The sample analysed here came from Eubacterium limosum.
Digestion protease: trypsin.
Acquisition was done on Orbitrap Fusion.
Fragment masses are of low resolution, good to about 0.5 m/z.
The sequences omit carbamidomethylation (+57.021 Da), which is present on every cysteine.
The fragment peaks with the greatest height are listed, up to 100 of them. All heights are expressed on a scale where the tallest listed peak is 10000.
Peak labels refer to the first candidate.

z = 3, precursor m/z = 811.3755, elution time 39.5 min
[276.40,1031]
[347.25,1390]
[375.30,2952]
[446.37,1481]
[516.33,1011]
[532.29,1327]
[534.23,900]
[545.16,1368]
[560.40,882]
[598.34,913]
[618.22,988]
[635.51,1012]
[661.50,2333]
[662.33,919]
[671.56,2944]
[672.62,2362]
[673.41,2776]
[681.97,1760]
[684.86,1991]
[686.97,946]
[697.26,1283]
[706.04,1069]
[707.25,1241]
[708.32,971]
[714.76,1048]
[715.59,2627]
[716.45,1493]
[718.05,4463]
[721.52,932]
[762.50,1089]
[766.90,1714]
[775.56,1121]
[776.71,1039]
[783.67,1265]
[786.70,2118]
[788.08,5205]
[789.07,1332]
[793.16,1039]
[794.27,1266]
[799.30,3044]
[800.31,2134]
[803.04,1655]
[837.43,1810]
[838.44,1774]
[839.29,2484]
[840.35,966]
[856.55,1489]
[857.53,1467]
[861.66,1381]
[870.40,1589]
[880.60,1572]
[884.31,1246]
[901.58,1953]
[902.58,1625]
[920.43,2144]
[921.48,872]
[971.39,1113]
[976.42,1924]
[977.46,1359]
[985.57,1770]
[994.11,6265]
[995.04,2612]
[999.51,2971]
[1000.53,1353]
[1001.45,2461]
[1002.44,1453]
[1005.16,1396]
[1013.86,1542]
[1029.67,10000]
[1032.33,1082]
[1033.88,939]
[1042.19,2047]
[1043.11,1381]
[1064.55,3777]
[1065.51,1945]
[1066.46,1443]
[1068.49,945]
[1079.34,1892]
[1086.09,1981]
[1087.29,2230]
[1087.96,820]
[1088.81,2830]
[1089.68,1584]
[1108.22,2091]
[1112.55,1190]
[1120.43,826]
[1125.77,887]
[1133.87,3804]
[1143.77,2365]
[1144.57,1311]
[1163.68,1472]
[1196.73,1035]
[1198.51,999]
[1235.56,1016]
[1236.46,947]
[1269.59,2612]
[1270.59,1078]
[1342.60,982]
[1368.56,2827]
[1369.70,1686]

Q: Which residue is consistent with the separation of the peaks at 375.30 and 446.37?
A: The gap equals 71.07 and corresponds to alanine (A), which has a residue mass of 71.04.

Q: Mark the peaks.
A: 375.30 -> y3 | 446.37 -> y4 | 673.41 -> y6 | 901.58 -> y8 | 1064.55 -> y9 | 1163.68 -> y10 | 534.23 -> b5 | 920.43 -> b9 | 1198.51 -> b11 | 1269.59 -> b12 | 635.51 -> b12++ | 1368.56 -> b13 | 684.86 -> b13++ | 880.60 -> b16++ | 994.11 -> b18++ | 1029.67 -> b19++ | 1087.29 -> b20++ | 1143.77 -> b21++ | 921.48 -> b9 isotope | 1270.59 -> b12 isotope | 1369.70 -> b13 isotope

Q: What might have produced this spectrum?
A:
1) AFEADADAEYDAVYDINLADIK: 0.99